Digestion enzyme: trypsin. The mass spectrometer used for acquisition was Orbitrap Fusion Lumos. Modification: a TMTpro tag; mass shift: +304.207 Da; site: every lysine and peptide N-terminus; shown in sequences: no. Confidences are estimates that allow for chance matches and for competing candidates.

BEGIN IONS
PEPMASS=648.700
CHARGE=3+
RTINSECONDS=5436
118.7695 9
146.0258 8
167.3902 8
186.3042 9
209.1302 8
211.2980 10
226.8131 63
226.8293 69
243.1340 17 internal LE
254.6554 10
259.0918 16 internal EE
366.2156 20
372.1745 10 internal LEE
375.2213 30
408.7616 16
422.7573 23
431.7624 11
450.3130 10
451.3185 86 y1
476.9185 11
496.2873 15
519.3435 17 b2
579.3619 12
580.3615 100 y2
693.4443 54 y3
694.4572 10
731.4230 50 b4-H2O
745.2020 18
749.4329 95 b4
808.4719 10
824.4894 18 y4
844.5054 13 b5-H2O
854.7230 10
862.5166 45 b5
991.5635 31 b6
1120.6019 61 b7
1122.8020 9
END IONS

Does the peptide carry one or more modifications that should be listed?
No modification to report.

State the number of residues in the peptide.
11 amino acid residues.

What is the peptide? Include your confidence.
TLETLEEMLEK (confidence 99%)

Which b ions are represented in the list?
b2, b4, b5, b6 and b7.

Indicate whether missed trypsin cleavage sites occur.
Missed cleavages: none.

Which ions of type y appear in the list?
y1, y2, y3 and y4.